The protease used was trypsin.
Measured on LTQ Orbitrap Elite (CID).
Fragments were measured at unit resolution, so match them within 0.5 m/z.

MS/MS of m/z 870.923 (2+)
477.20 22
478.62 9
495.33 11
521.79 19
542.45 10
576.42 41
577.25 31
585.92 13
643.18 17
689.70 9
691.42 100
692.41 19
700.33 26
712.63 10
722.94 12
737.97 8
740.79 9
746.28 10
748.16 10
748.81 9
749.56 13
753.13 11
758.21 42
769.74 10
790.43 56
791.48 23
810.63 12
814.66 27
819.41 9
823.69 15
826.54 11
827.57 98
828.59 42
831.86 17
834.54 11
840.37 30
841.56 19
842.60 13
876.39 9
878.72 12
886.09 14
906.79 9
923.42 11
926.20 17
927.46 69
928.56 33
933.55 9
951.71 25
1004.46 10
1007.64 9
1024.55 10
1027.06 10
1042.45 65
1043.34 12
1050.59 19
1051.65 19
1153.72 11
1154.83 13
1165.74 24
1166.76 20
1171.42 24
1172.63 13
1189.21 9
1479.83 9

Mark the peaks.
y6	691.42
y8	927.46
y9	1042.45
y7	790.43
y13++	758.21
y5	576.42
y8 iso1	928.56
y14++ or b7	814.66
y10	1171.42
b10	1165.74
y7 iso1	791.48
y4	477.20
b10 iso1	1166.76
y6 iso1	692.41
y9++	521.79
b9	1050.59
y9 iso1	1043.34
a5	542.45
y9-H2O	1024.55
b8-H2O	933.55
b13	1479.83

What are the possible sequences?
LIDDLEDHVDVTNSR [99%]